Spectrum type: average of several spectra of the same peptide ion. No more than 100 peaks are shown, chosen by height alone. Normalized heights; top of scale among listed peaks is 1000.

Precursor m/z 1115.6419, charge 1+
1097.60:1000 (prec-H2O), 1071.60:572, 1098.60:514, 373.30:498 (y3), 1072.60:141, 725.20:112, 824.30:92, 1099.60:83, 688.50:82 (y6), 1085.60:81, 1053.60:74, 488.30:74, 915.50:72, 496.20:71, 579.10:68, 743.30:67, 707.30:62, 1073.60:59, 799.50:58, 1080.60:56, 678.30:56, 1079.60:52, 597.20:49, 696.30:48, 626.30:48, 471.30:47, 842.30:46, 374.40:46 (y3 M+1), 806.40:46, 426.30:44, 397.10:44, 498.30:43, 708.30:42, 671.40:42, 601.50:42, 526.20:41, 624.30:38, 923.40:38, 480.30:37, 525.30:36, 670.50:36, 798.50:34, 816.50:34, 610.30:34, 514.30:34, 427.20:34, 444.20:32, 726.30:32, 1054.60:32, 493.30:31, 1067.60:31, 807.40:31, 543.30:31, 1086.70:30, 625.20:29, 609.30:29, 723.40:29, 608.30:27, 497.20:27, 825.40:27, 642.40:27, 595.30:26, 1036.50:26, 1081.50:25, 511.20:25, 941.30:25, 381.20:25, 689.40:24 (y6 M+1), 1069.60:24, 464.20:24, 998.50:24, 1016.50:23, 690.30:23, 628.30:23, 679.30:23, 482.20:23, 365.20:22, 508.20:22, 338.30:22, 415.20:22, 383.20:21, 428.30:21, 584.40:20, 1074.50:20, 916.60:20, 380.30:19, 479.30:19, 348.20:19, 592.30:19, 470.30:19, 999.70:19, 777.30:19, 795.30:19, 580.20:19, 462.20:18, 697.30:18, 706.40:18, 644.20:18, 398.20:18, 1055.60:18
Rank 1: VTVQSLDVVR
Estimated confidence: 99%
PTMs: none; Bond coverage: 2 of 9; Protein: Large ribosomal subunit protein uL3 (rplC, P60438); Residues: 170-179; Organism: Escherichia coli; Stretches of unproven order: V1-Q4, S5-D7, V8-R10

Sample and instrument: Taxonomy: Escherichia coli. Precursors were fragmented using CID. Fragment tolerance: 0.5 m/z.